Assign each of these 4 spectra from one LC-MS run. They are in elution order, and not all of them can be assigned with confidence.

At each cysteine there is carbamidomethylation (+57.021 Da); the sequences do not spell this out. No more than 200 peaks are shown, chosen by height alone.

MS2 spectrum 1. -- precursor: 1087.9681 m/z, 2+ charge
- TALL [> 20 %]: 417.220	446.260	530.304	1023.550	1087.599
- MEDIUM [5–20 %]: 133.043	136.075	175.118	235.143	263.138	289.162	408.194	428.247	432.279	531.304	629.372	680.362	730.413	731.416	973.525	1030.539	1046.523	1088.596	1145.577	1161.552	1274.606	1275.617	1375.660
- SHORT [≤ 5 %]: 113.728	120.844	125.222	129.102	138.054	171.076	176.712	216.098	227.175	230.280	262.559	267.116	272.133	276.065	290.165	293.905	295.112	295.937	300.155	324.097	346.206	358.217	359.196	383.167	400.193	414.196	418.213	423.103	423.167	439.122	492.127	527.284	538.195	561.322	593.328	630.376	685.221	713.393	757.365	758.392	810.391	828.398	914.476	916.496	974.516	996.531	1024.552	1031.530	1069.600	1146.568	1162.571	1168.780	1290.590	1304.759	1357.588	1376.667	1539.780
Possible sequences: unknown
Precursor neutral mass: 2173.922 Da

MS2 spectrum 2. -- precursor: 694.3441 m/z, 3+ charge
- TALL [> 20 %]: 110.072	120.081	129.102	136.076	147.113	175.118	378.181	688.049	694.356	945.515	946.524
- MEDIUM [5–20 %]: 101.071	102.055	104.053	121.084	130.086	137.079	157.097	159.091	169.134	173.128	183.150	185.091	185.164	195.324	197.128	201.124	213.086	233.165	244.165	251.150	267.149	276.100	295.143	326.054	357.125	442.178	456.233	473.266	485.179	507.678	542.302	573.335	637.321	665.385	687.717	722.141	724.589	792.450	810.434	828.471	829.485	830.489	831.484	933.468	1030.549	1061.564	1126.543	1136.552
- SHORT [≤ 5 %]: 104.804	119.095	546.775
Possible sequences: not identified
Precursor neutral mass: 2080.010 Da

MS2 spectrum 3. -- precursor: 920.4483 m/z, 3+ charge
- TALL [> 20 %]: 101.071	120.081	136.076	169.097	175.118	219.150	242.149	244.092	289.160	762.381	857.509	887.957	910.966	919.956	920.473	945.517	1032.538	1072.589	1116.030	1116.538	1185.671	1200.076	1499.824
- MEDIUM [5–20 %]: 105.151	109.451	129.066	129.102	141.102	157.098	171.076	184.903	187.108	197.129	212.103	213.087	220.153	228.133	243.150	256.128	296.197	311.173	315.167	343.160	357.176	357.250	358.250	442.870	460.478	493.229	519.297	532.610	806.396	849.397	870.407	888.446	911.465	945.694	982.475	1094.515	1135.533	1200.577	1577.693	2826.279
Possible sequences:
- VSSSPAPAVSWLYHNEEVTTISDNR (probable, 90%)
PTMs: none; Error: +1.2 ppm; Bond coverage: 8 of 24; Taxon: Homo sapiens; Precursor neutral mass: 2758.323 Da; Residues whose order the peaks leave open: V1-S2, P5-A6, P7-V9, S10-L12, Y13-V18, T19-D23
Peak labels: 136.08 -> immonium Y, 169.10 -> b2-H2O+, 175.12 -> y1+, 187.11 -> b2+, 256.13 -> b3-H2O+, 289.16 -> y2+, 343.16 -> b4-H2O+, 806.40 -> y7+, 888.45 -> y8-NH3+, 982.48 -> y16++, 1116.03 -> y19++, 1116.54 -> y19++ isotope, 1200.08 -> y21++, 1200.58 -> y21++ isotope, 1577.69 -> y13+

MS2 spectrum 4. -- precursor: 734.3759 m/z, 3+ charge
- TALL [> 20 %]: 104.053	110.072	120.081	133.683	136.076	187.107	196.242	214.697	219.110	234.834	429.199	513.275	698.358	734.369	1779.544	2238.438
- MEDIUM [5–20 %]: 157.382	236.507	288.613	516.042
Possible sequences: unidentified
Precursor neutral mass: 2200.106 Da

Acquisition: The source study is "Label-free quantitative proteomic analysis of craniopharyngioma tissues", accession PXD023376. The sample analysed here came from Homo sapiens. Sample conditions: material: tumor tissue; clinical group: adamantinomatous craniopharyngioma. Proteolysis: trypsin. Instrument and fragmentation method: Q Exactive Plus, HCD.